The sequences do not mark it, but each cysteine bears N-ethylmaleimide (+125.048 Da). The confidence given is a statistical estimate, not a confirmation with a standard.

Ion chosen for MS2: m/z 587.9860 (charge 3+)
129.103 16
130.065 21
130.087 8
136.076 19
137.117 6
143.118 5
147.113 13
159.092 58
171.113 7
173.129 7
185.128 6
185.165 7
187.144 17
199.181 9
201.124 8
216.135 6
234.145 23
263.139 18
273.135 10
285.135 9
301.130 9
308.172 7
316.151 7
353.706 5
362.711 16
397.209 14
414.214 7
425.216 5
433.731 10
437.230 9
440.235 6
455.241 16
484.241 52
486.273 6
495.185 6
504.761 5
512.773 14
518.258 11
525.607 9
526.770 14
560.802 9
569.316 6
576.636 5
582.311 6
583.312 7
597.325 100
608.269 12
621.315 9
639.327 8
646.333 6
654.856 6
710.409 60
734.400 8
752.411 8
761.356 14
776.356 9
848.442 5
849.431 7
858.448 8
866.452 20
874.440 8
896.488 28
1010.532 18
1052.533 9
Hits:
1) (ac)-KHFPSINWLISYSK	90%
Modifications: acetylation on the N-terminus; Molecular formula: C85H124N20O21; Matched intensity: 73%; Order not fixed by the main ion series: P4-S5
Fragment ions:
m/z 129.103: y1-18
m/z 130.087: y1-17
m/z 136.076: imm. Y
m/z 143.118: a1
m/z 147.113: y1
m/z 159.092: imm. W
m/z 171.113: b1
m/z 173.129: internal SI-28
m/z 201.124: internal SI
m/z 216.135: y2-18
m/z 234.145: y2
m/z 273.135: internal NW-28
m/z 285.135: internal HF
m/z 301.130: internal NW
m/z 308.172: b2
m/z 397.209: y3
m/z 414.214: internal INW
m/z 425.216: b7-17^2
m/z 433.731: b7^2
m/z 437.230: b3-18
m/z 440.235: y7-17^2
m/z 455.241: b3
m/z 484.241: y4
m/z 518.258: b8-17^2
m/z 526.770: b8^2
m/z 582.311: p-17^3
m/z 583.312: b9^2
m/z 597.325: y5
m/z 621.315: b5-18
m/z 639.327: b5
m/z 710.409: y6
m/z 734.400: b6-18
m/z 752.411: b6
m/z 848.442: b7-18
m/z 849.431: b7-17
m/z 866.452: b7
m/z 896.488: y7
m/z 1010.532: y8
m/z 1052.533: b8

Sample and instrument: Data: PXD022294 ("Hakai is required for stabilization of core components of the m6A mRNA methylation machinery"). The sample was taken from Drosophila melanogaster. Sample conditions: strain: S2R+; material: cells; silac mix: Hakai knockdown (heavy) vs lacZ control knockdown (light), forward. Proteolytic enzyme: trypsin. MS/MS on Q Exactive Plus, fragmentation by HCD.